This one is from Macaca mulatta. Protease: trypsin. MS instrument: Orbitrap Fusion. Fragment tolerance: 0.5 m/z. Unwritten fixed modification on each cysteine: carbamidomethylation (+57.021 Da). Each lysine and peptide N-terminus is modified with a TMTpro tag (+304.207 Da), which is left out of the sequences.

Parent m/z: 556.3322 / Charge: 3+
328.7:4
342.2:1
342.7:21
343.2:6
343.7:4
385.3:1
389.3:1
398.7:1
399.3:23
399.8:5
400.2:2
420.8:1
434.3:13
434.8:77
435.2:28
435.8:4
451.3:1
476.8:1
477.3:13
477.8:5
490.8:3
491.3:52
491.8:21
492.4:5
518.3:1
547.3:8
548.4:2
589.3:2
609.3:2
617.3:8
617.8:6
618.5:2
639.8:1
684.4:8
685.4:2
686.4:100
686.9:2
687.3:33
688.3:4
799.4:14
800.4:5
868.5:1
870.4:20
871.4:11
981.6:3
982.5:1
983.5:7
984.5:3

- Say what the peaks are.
  518.3 (y4+) | 589.3 (y5+) | 686.4 (y6+) | 799.4 (y7+) | 870.4 (y8+) | 983.5 (y9+) | 617.3 (y11++) | 434.3 (b1+) | 547.3 (b2+) | 684.4 (b3+) | 342.7 (b3++) | 399.3 (b4++) | 868.5 (b5+) | 434.8 (b5++) | 981.6 (b6+) | 491.3 (b6++) | 548.4 (b2+ 13C) | 685.4 (b3+ 13C) | 800.4 (y7+ 13C) | 871.4 (y8+ 13C) | 982.5 (b6+ 13C) | 984.5 (y9+ 13C)

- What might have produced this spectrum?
  1. ELHLAIPAEITR	0.99

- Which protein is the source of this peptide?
  IZUMO family member 4 (IZUMO4, F6RDJ1), residues 63 to 74.

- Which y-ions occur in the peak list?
  y4, y5, y6, y7, y8, y9 and y11.

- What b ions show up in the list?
  b1, b2, b3, b4, b5 and b6.